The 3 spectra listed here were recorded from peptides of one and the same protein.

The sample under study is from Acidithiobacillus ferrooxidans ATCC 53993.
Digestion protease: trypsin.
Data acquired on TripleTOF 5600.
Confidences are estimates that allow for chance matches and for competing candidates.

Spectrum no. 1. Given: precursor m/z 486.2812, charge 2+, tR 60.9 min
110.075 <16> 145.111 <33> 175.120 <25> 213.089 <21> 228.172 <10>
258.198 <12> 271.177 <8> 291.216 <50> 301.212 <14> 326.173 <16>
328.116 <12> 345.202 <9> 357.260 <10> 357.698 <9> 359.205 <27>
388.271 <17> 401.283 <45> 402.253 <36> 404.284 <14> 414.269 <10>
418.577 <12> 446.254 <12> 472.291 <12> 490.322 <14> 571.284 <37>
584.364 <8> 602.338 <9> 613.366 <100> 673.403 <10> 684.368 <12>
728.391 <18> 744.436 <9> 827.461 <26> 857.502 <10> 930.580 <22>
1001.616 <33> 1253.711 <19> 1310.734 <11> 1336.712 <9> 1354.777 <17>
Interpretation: [+144.1021]-VDPDIIR (0.99)
Peaks accounted for: 175.120 is y(1), 401.283 is y(3), 613.366 is y(5), 728.391 is y(6), 359.205 is b(2), 571.284 is b(4), 684.368 is b(5), 271.177 is y(2)-NH3, 326.173 is int. PDI, 328.116 is int. DPD

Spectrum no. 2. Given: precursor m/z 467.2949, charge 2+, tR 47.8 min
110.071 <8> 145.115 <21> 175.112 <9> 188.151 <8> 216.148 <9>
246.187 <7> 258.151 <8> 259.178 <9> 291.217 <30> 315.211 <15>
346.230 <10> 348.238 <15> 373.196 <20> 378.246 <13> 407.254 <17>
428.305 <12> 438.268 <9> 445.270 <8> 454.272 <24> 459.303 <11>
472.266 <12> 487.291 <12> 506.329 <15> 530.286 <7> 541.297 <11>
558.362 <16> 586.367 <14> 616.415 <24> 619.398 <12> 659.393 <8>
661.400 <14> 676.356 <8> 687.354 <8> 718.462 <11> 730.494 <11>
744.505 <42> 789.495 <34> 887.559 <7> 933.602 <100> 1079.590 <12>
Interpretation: [+144.1021]-AVGLTGK[+144.1021] (0.98)
Peaks accounted for: 291.217 is y(1), 348.238 is y(2), 619.398 is y(5), 718.462 is y(6), 216.148 is b(1), 586.367 is b(5), 188.151 is a(1), 933.602 is parent

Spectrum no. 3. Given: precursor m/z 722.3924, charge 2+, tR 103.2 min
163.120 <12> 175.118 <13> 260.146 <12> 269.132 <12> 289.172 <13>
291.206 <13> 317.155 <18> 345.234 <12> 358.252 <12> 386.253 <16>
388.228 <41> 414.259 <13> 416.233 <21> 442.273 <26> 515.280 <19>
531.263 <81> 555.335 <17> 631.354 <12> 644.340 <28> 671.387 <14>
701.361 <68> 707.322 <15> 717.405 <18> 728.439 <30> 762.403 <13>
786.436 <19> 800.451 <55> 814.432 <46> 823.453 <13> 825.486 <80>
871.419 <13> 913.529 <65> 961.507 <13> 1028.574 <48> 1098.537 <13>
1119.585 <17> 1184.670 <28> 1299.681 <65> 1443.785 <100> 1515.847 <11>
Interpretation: [+144.1021]-DGVDLGLVGEVAR (0.99)
Peaks accounted for: 175.118 is y(1), 800.451 is y(8), 1028.574 is y(10), 1184.670 is y(12), 317.155 is b(2), 416.233 is b(3), 531.263 is b(4), 644.340 is b(5), 701.361 is b(6), 814.432 is b(7), 913.529 is b(8), 388.228 is a(3)

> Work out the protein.
Acetylglutamate kinase (argB, A0A2W1K6R7).

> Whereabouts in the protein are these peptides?
AVGLTGK (124-130), DGVDLGLVGEVAR (143-155), VDPDIIR (156-162).

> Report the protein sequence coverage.
Coverage: 27 of 290 residues, 9%.